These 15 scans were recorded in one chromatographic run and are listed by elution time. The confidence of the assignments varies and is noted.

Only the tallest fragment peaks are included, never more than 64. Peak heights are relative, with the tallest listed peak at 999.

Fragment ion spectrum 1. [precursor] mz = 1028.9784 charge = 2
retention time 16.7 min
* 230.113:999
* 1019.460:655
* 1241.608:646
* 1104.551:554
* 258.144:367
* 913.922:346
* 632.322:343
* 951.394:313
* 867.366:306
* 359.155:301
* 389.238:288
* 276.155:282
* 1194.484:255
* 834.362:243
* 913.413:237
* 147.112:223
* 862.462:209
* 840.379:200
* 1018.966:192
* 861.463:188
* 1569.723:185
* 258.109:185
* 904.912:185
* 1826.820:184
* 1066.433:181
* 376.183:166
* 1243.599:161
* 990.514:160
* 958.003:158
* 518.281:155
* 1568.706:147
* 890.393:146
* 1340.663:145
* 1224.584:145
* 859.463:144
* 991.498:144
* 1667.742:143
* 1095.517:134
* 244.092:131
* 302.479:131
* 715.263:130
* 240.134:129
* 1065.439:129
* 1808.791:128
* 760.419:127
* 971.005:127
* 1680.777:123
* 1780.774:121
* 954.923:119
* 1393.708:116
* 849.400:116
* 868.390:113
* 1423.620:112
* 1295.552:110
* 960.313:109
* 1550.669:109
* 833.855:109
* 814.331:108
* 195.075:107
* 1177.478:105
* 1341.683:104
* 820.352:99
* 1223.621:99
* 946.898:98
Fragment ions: 147.11 y1, 276.16 y2, 389.24 y3, 518.28 y4, 632.32 y5, 760.42 y6, 861.46 y7, 990.51 y8, 1104.55 y9, 1241.61 y10, 1340.66 y11, 913.41 y14++, 230.11 b2, 359.16 b3, 715.26 b5, 814.33 b6, 951.39 b7, 1065.44 b8, 1194.48 b9, 1423.62 b11, 833.86 b13++, 890.39 b14++, 954.92 b15++, 258.14 y2-H2O, 1224.58 y10-NH3, 840.38 y13-NH3++, 1808.79 y14-NH3, 904.91 y14-NH3++, 1018.97 precursor-H2O++, 1019.46 precursor-NH3++, 244.09 int(NE), 258.11 int(QE), 834.36 b13++ iso1, 862.46 y7 iso1, 913.92 y14++ iso1
Candidate sequences:
  TQEQC[Nethylmaleimide]VHNETKNELEK as its M+2 isotope (confidence 0.99)
Theoretical neutral mass: 2053.9375 Da
Protein: Dynamin-like GTPase OPA1, mitochondrial (Opa1, Q2TA68)
Residues: 782-797

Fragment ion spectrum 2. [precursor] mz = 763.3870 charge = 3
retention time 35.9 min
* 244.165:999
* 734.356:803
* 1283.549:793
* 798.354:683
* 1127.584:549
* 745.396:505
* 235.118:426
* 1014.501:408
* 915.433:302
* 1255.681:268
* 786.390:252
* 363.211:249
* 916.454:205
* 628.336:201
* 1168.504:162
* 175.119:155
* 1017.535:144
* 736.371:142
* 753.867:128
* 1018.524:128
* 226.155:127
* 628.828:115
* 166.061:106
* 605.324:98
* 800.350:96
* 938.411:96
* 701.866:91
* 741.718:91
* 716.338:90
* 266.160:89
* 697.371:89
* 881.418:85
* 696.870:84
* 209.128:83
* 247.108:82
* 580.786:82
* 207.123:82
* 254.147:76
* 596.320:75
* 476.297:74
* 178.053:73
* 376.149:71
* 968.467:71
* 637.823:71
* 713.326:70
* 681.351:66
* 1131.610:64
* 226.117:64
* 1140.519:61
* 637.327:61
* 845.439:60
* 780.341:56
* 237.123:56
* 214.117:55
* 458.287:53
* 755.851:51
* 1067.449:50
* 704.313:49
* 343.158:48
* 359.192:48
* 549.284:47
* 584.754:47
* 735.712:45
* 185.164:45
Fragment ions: 175.12 y1, 786.39 y7, 915.43 y8, 1014.50 y9, 1127.58 y10, 1255.68 y11, 628.34 y11++, 696.87 y12++, 745.40 y13++, 798.35 b6, 580.79 b9++, 637.33 b10++, 734.36 b6-CH4SO, 780.34 b6-H2O, 968.47 b8-CH4SO, 741.72 precursor-CH4SO+++, 214.12 int(VGG), 363.21 int(PHK), 476.30 int(PHKL), 637.82 b10++ iso1, 697.37 y12++ iso1
Candidate sequences:
  EIM[Oxidation]RHDPHKLVEGC[Nethylmaleimide]LVGGR as its M+1 isotope (confidence 0.90)
Theoretical neutral mass: 2286.1361 Da
Protein: NADH dehydrogenase [ubiquinone] flavoprotein 1, mitochondrial (Ndufv1, A0A8I6ALF5)
Residues: 129-147

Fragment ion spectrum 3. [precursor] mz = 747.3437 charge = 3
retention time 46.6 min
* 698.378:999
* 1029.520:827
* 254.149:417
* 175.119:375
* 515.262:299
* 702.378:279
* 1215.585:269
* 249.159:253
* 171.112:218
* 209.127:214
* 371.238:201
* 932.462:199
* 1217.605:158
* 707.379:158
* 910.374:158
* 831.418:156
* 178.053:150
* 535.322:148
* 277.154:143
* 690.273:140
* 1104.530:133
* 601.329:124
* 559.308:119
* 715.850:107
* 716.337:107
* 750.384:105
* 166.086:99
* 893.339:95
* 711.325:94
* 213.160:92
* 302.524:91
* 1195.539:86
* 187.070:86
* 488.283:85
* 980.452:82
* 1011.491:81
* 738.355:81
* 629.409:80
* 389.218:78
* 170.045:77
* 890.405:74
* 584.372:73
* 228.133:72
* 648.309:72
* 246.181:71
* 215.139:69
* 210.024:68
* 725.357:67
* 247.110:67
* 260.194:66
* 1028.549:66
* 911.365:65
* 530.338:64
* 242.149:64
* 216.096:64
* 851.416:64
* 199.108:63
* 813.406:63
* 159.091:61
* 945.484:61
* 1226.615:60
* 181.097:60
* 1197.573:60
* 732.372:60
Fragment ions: 175.12 y1, 371.24 y3, 601.33 y5, 702.38 y6, 831.42 y7, 932.46 y8, 1029.52 y9, 515.26 y9++, 1215.59 y11, 247.11 b2, 690.27 b6, 813.41 y7-H2O, 1197.57 y11-H2O, 254.15 b3-CH4SO, 893.34 b8-NH3, 228.13 int(GIG)
Candidate sequences:
  VM[Oxidation]AENEYGIGEPTETTEPVR as its M+2 isotope (confidence 0.90)
  VM[Oxidation]AEN[Deamidated]EYGIGEPTETTEPVR as its M+1 isotope (confidence 0.05)
Either deamidation, or the instrument picked a heavier isotope.
Theoretical neutral mass: 2237.0158 Da
Protein: Titin (Ttn, A0A8I5ZUN3)
Residues: 21266-21285

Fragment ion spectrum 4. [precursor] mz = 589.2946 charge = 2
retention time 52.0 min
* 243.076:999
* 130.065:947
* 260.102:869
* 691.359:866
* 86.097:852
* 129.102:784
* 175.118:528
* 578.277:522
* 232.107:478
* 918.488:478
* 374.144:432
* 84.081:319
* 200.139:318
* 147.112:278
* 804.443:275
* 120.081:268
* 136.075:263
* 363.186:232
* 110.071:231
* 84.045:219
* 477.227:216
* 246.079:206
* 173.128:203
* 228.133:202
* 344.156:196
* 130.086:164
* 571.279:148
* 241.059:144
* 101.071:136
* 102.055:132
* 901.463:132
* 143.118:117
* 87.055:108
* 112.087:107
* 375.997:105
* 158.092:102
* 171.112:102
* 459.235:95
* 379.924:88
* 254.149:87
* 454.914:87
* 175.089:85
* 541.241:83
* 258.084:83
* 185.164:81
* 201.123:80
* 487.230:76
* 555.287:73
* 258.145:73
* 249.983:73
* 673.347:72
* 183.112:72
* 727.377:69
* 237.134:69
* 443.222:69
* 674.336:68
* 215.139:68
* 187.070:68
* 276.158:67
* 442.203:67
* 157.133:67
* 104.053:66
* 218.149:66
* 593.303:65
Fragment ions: 147.11 y1, 363.19 y3, 477.23 y4, 578.28 y5, 691.36 y6, 804.44 y7, 918.49 y8, 260.10 b2, 374.14 b3, 487.23 b4, 129.10 y1-H2O, 130.09 y1-NH3, 258.15 y2-H2O, 673.35 y6-H2O, 674.34 y6-NH3, 901.46 y8-NH3, 232.11 a2, 459.24 a4, 200.14 int(NI-CO), 215.14 int(LT), 228.13 int(NI), 84.05 immonium E-H2O, 84.08 immonium K-NH3, 86.10 immonium L/I, 87.06 immonium N, 102.06 immonium E
Candidate sequences:
  GW[Oxidation]NILTNSEK (confidence 0.75)
  anything else (confidence 0.25)

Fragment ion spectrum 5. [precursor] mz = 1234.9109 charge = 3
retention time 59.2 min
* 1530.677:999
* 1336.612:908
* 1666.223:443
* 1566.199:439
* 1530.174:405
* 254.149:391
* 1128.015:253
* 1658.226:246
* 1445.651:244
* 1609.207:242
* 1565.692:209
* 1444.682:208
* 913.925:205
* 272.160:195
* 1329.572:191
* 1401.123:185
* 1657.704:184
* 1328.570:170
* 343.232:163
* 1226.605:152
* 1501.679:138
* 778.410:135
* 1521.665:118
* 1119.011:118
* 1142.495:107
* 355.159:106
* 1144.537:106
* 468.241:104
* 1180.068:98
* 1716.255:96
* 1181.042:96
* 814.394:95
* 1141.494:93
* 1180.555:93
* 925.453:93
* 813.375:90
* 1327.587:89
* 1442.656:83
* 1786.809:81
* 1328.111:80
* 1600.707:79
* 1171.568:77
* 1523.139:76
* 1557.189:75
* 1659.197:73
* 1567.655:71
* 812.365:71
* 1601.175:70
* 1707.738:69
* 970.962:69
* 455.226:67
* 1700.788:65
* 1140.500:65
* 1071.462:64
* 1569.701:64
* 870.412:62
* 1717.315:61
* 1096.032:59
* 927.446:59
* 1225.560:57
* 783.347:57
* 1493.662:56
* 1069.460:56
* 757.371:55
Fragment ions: 778.41 y8, 1226.61 y12, 870.41 y15++, 913.93 y16++, 1144.54 y20++, 1180.07 y21++, 1336.61 y24++, 1401.12 y25++, 1444.68 y26++, 1530.17 y28++, 1565.69 y29++, 1609.21 y30++, 1666.22 y31++, 272.16 b3, 814.39 b9, 1501.68 b16, 1171.57 y21-NH3++, 1327.59 y24-H2O++, 1328.11 y24-NH3++, 1521.67 y28-NH3++, 1557.19 y29-NH3++, 1600.71 y30-NH3++, 1657.70 y31-NH3++, 254.15 b3-H2O, 468.24 b5-NH3, 1530.68 b29-H2O++, 1566.20 y29++ iso1
Candidate sequences:
  VTAVNSAGNSEPSEASNFISC[Nethylmaleimide]REPSYTPGPPSAPR as its M+1 isotope (confidence 0.85)
  anything else (confidence 0.15)
Theoretical neutral mass: 3700.7064 Da
Protein: Titin (Ttn, A0A8I5ZUN3)
Residues: 29640-29674

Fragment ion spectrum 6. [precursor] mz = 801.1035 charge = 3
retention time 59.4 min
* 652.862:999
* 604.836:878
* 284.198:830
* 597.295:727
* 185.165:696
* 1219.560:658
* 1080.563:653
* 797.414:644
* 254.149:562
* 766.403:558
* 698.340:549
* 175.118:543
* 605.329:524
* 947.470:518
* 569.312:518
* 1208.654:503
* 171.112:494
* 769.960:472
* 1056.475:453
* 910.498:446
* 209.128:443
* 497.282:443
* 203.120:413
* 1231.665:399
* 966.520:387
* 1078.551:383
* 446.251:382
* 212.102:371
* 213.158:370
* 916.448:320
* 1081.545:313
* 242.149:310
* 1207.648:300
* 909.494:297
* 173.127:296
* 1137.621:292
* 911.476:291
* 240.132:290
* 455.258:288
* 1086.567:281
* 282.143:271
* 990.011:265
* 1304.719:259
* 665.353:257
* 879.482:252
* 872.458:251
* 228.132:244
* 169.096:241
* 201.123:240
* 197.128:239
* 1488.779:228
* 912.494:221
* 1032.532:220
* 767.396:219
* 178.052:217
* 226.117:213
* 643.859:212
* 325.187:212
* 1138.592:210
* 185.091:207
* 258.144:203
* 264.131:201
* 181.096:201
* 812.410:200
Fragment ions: 597.30 y5, 698.34 y6, 797.41 y7, 910.50 y8, 1207.65 y11, 1304.72 y12, 652.86 y12++, 1488.78 y14, 171.11 b2, 284.20 b3, 643.86 y12-H2O++, 766.40 b8-NH3, 1078.55 b11-H2O, 264.13 int(PSP-H2O), 282.14 int(PSP), 1208.65 y11 iso1
Candidate sequences:
  GLLATQQAEPSPPSILVTPSEHK as its M+1 isotope (confidence 0.85)
  anything else (confidence 0.15)
Theoretical neutral mass: 2399.2696 Da
Protein: Striated muscle-specific serine/threonine-protein kinase (Speg, Q63638)
Residues: 2851-2873

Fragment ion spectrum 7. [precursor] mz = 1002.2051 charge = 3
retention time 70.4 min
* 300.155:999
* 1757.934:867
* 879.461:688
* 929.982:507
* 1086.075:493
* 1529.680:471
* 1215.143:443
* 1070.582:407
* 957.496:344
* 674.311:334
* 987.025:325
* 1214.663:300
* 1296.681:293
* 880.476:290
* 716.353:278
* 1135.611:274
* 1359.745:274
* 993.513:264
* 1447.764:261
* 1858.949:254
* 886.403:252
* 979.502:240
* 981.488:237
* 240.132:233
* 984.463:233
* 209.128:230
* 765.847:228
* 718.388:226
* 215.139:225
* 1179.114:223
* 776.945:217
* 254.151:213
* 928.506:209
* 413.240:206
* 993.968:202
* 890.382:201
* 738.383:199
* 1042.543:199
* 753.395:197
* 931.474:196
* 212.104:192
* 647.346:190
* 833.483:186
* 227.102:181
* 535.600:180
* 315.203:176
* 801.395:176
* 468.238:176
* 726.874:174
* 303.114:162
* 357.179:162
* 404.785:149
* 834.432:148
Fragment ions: 1359.75 y12, 1757.93 y16, 879.46 y16++, 1858.95 y17, 929.98 y17++, 1086.08 y20++, 1135.61 y21++, 1179.11 y22++, 1214.66 y23++, 300.16 b3, 413.24 b4, 647.35 b6, 716.35 b7-H2O
Candidate sequences:
  AVEIYASVAQLTPVDSEALESEANKIKK as its M+1 isotope (confidence 0.90)
Theoretical neutral mass: 3002.5812 Da

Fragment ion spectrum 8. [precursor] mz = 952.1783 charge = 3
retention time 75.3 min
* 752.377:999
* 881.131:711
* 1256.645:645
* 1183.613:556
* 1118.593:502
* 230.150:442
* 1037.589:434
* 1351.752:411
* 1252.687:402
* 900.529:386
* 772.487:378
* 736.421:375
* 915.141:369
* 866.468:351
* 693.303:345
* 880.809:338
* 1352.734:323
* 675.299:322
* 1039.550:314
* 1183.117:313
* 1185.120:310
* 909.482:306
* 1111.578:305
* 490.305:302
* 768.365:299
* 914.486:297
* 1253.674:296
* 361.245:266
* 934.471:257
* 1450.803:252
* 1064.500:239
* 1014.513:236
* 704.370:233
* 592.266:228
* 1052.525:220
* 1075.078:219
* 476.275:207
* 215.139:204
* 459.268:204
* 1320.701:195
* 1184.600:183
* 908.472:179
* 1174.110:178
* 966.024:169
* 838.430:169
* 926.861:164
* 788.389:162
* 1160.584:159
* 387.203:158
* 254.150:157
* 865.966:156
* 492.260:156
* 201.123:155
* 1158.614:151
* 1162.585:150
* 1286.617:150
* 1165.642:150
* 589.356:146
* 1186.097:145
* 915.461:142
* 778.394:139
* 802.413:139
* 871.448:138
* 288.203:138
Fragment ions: 288.20 y2, 934.47 y7, 1256.65 y20++, 1320.70 y21++, 880.81 y21+++, 215.14 b2, 492.26 b8++, 1111.58 b9, 1158.61 y9-H2O
Candidate sequences:
  TLKPEEQ[Deamidated]RQALRNLELHYQAFLR (confidence 0.15)
  TLKPEEQRQALRN[Deamidated]LELHYQAFLR (confidence 0.10)
  TLKPEEQRQ[Deamidated]ALRNLELHYQAFLR (confidence 0.05)
  anything else (confidence 0.70)
These differ only in where the modification sits.

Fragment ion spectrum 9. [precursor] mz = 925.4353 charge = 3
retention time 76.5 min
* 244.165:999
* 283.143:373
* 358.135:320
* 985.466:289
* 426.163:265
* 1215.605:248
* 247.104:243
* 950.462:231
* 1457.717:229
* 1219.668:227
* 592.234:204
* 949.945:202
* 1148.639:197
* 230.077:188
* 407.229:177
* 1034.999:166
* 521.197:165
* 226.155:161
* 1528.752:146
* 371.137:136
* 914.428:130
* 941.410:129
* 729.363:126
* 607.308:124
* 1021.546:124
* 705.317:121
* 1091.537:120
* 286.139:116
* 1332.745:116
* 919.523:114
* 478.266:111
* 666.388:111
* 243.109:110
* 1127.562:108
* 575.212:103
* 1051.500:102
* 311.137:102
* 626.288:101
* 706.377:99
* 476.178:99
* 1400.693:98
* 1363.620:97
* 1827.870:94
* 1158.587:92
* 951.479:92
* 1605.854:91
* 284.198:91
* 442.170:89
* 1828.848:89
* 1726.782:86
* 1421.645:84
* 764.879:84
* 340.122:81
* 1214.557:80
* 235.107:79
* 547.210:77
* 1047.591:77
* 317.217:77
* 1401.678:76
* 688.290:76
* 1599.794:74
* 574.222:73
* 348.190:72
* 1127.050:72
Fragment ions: 244.17 y2, 407.23 y3, 478.27 y4, 607.31 y5, 706.38 y6, 1021.55 y9, 1158.59 y10, 1215.61 y11, 1400.69 y13, 1457.72 y14, 729.36 y14++, 1528.75 y15, 764.88 y15++, 1599.79 y16, 914.43 y17++, 949.95 y18++, 985.47 y19++, 1035.00 y20++, 1091.54 y21++, 1127.05 y22++, 230.08 b3, 358.14 b4, 521.20 b5, 592.23 b6, 705.32 b7, 226.16 y2-H2O, 340.12 b4-H2O, 574.22 b6-H2O, 575.21 b6-NH3, 688.29 b7-NH3, 235.11 int(YA), 243.11 int(GGQ), 284.20 int(ALV), 348.19 int(YAL), 371.14 int(AAC[Nethylmaleimide])
Candidate sequences:
  DGGQYALVAAC[Nethylmaleimide]AAGGQGHAMIVEAYPK as its M+1 isotope (confidence 0.99)
Theoretical neutral mass: 2772.3000 Da
Protein: Trifunctional enzyme subunit beta, mitochondrial (Hadhb, Q60587)
Residues: 449-475

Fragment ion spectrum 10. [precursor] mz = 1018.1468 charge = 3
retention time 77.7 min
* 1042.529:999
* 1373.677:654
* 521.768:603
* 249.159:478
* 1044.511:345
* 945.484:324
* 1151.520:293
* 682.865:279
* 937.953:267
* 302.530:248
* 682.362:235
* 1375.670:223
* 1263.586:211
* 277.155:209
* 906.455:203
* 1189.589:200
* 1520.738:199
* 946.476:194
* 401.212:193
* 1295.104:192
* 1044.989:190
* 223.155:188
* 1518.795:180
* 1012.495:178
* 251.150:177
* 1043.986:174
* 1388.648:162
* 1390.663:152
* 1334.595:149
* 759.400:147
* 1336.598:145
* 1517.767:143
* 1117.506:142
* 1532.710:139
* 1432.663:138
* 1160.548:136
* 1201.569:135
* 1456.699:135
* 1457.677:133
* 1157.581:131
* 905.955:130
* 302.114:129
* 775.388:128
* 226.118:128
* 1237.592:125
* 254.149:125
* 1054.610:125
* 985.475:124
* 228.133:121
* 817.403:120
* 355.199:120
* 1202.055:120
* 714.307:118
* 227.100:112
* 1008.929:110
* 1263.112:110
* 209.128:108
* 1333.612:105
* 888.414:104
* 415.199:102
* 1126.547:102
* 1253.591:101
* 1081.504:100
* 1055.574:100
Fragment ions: 401.21 y3, 945.48 y8, 1042.53 y9, 521.77 y9++, 1189.59 y10, 1373.68 y12, 1520.74 y13, 937.95 y16++, 1043.99 y18++, 1201.57 y21++, 277.16 b2, 905.96 y16-CH4SO++, 249.16 a2, 355.20 int(PEK), 415.20 int(LWD), 714.31 int(PDPEKM[Oxidation]), 906.46 y16-CH4SO++ iso1
Candidate sequences:
  YLWDASVEPDPEKM[Oxidation]PSFPPNYGLPER as its M+2 isotope (confidence 0.90)
Theoretical neutral mass: 3049.4168 Da
Protein: NADH dehydrogenase [ubiquinone] 1 beta subcomplex subunit 7 (Ndufb7, D3ZLT1)
Residues: 9-34

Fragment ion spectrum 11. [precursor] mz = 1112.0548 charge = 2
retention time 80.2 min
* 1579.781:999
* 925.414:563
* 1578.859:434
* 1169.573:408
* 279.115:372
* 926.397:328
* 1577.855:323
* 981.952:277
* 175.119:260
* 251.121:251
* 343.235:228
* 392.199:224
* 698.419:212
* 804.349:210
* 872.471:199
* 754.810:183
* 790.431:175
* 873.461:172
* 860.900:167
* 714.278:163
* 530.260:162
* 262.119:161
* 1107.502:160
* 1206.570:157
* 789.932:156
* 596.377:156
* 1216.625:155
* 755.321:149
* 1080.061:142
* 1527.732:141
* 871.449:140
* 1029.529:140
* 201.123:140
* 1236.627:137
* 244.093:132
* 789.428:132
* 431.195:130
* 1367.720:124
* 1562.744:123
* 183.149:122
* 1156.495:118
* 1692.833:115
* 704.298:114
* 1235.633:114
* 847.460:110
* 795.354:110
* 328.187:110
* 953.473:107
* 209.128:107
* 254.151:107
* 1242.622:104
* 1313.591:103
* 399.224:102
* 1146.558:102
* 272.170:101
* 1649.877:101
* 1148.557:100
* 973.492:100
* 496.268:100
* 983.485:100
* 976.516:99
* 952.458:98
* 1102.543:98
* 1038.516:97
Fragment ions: 175.12 y1, 496.27 y4, 1107.50 y9, 1206.57 y10, 1579.78 y13, 1692.83 y14, 328.19 b3, 399.22 b4, 530.26 b5, 1562.74 y13-NH3, 1102.54 precursor-H2O++, 431.20 int(LDAM)
Candidate sequences:
  VLDAMLPYLVNYYGNPHSR as its M+1 isotope (confidence 0.90)
Theoretical neutral mass: 2221.0990 Da
Protein: Cysteine desulfurase (Nfs1, Q99P39)
Residues: 67-85

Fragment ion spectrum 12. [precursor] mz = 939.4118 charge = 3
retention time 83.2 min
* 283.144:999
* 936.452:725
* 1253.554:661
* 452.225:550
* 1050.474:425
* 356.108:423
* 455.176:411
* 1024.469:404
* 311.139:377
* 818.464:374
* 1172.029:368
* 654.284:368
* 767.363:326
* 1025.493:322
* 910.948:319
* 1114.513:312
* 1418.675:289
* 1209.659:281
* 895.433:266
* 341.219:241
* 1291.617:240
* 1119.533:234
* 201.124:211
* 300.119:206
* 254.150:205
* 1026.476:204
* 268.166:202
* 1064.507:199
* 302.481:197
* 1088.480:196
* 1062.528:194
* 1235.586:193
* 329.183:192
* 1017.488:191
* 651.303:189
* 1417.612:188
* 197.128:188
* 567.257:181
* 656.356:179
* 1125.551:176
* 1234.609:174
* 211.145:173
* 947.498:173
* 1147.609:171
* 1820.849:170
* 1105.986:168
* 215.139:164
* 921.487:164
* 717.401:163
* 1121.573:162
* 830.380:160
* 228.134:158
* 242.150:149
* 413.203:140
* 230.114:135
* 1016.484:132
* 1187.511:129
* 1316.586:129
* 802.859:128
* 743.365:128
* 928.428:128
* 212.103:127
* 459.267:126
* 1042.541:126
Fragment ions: no assignments
Candidate sequences: no reliable match

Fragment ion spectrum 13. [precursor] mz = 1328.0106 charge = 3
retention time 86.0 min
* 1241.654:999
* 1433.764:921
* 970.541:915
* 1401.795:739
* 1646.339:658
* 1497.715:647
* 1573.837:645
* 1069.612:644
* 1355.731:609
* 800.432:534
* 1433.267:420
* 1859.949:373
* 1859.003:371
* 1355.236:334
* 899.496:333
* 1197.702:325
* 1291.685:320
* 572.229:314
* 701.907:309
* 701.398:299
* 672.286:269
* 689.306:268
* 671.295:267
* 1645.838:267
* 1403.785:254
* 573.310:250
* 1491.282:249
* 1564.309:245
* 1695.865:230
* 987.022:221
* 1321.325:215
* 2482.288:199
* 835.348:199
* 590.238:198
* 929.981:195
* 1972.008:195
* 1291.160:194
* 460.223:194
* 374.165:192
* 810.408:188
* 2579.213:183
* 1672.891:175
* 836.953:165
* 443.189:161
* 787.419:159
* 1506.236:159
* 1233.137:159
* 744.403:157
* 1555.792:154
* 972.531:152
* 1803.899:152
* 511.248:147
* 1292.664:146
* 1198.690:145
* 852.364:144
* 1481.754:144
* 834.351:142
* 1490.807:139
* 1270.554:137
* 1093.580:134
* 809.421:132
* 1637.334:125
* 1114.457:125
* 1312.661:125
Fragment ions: 460.22 y4, 573.31 y5, 800.43 y7, 899.50 y8, 970.54 y9, 1069.61 y10, 1197.70 y11, 1401.80 y13, 701.40 y13++, 1573.84 y15, 787.42 y15++, 1672.89 y16, 836.95 y16++, 1859.00 y18, 929.98 y18++, 1093.58 y21++, 1291.69 y25++, 1355.73 y26++, 1433.76 y28++, 1491.28 y29++, 1646.34 y31++, 1695.87 y32++, 1803.90 y34++, 374.17 b4, 590.24 b6, 689.31 b7, 852.36 b8, 1114.46 b10, 1270.55 b12, 1497.72 b14, 2579.21 b25, 1233.14 y24-H2O++, 1555.79 y30-H2O++, 1637.33 y31-H2O++, 443.19 b5-H2O, 572.23 b6-H2O, 671.30 b7-H2O, 672.29 b7-NH3, 834.35 b8-H2O, 835.35 b8-NH3, 1321.33 precursor-H2O+++
Candidate sequences:
  ASNTSEVYFDGVKVPAEN[Deamidated]VLGEVGDGFKVAVNILNNGR as its M+2 isotope (confidence 0.60)
  ASNTSEVYFDGVKVPAENVLGEVGDGFKVAVNILNNGR as its M+3 isotope (confidence 0.30)
Either deamidation, or the instrument picked a heavier isotope.
Protein: Very long-chain specific acyl-CoA dehydrogenase, mitochondrial (Acadvl, P45953)
Residues: 304-341

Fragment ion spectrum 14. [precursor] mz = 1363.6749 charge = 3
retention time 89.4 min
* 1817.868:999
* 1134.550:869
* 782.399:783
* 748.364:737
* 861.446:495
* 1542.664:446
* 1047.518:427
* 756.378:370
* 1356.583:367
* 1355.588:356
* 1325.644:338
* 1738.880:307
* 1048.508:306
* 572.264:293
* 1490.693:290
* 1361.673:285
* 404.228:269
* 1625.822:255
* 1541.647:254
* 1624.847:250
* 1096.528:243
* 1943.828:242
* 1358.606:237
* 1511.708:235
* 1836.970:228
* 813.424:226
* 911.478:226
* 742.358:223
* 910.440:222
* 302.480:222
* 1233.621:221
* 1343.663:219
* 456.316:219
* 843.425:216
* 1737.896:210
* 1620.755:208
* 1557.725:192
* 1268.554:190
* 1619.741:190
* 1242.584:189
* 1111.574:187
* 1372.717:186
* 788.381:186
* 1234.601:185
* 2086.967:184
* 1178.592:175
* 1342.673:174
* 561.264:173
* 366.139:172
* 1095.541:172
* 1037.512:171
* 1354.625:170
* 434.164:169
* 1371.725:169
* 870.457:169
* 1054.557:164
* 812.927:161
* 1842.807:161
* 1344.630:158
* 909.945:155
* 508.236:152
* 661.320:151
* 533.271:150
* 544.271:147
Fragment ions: 404.23 y3, 533.27 y4, 661.32 y5, 748.36 y6, 861.45 y7, 1047.52 y8, 1134.55 y9, 1233.62 y10, 1361.67 y11, 1490.69 y12, 1619.74 y13, 1817.87 y15, 572.26 b6, 782.40 b8, 1178.59 b12, 1325.64 b13, 756.38 b14++, 1624.85 b15, 812.93 b15++, 1737.90 b16, 1836.97 b17, 1234.60 b23++, 843.43 y7-H2O, 1343.66 y11-H2O, 1344.63 y11-NH3, 1048.51 b11-NH3, 1511.71 b28-H2O++, 544.27 a6, 434.16 int(TGQM[Oxidation]), 813.42 b15++ iso1, 1620.76 y13 iso1
Candidate sequences:
  AKGGEEPLPEGLFWLLVTGQM[Oxidation]PTEEQVSWLSQEWAK as its M+2 isotope (confidence 0.80)
  AKGGEEPLPEGLFWLLVTGQ[Deamidated]M[Oxidation]PTEEQVSWLSQEWAK as its M+1 isotope (confidence 0.15)
Either deamidation, or the instrument picked a heavier isotope.

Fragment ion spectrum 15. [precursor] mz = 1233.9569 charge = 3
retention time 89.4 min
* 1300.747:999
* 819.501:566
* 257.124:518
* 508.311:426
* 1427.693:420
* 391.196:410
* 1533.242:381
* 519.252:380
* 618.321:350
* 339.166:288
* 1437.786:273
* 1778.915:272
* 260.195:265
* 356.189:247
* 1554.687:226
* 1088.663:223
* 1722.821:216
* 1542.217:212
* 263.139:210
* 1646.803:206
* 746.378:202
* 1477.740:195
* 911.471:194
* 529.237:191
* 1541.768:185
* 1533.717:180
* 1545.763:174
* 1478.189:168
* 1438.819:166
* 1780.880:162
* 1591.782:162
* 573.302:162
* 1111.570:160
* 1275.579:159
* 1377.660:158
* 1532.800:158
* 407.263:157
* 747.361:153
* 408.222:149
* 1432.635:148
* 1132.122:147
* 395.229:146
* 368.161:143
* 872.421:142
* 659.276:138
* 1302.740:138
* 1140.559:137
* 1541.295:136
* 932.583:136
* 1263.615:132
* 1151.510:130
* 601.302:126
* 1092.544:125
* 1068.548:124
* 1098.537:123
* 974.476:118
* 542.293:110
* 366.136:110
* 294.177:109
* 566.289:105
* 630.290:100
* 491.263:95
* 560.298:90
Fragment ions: 260.20 y2, 407.26 y3, 508.31 y4, 819.50 y7, 932.58 y8, 1088.66 y10, 1300.75 y12, 1437.79 y13, 1132.12 y19++, 1427.69 y23++, 1541.30 y25++, 263.14 b2, 391.20 b3, 519.25 b4, 618.32 b5, 746.38 b6, 1646.80 b27++, 601.30 b5-NH3, 491.26 a4, 257.12 int(QQ), 356.19 int(VQQ)
Candidate sequences:
  YVQQVQVTC[Nethylmaleimide]FDELEIC[Nethylmaleimide]IHPDGVIPTITFLK as its M+1 isotope (confidence 0.95)
Theoretical neutral mass: 3697.8412 Da

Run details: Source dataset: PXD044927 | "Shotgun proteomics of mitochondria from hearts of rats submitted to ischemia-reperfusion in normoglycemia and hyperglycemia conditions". Source species: Rattus norvegicus. Conditions of this sample: material: cardiac mitochondria; treatment: ex vivo ischemia-reperfusion; medium: hyperglycemic Krebs-Henseleit buffer. Digestion enzyme: trypsin. Acquisition instrument: Q Exactive HF.